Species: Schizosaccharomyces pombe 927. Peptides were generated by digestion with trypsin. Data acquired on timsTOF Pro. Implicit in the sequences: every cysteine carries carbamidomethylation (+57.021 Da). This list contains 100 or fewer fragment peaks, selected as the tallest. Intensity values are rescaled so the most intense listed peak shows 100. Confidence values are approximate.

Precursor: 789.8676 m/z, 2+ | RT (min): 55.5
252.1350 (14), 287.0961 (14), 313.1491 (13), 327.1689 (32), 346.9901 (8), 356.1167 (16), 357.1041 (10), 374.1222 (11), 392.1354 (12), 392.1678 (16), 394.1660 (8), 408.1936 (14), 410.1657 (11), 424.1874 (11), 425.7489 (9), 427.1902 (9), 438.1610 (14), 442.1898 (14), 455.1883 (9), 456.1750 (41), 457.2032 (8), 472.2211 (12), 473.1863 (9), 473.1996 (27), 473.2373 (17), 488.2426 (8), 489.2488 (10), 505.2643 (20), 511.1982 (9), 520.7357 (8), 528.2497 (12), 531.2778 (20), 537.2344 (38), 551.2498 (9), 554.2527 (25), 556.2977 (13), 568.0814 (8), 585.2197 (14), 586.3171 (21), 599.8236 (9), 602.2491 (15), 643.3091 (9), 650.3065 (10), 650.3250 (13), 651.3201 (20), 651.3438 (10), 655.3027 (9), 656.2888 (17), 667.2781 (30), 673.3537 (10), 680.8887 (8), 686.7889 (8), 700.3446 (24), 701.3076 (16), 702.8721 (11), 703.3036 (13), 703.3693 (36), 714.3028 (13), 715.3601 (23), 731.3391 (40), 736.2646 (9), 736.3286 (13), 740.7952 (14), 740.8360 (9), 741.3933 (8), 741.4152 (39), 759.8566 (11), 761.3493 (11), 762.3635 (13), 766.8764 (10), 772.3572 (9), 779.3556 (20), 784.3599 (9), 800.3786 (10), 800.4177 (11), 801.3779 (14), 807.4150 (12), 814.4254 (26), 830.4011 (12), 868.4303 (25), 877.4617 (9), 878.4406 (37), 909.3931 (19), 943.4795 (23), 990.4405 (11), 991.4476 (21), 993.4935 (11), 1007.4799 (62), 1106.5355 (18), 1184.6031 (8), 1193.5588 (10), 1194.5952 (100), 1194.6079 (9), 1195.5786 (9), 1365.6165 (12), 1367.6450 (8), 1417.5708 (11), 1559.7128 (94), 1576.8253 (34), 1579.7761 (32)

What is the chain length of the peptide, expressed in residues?
14 residues long.

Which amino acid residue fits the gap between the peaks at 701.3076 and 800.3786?
Taking the difference yields 99.0710, in agreement with valine (V), residue mass 99.0684.

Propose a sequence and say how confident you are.
VNGDSVEVEIENM(+15.99)K
Estimated probability: 99%
Runners-up: none

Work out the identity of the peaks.
y3 (408.1936) | y4 (537.2344) | y5 (650.3250) | y6 (779.3556) | y7 (878.4406) | y8 (1007.4799) | y9 (1106.5355) | y10 (1193.5588) | y12 (1365.6165) | b5 (473.1996) | b7 (701.3076) | b8 (800.3786) | y4-CH4SO (473.2373) | y5-CH4SO (586.3171) | y6-CH4SO (715.3601) | y6-H2O (761.3493) | y7-CH4SO (814.4254) | y8-CH4SO (943.4795) | y8-NH3 (990.4405) | y13-H2O²⁺ (731.3391) | b5-H2O (455.1883) | b5-NH3 (456.1750) | b6-H2O (554.2527) | internal NGD (287.0961)

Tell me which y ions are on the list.
y3, y4, y5, y6, y7, y8, y9, y10 and y12.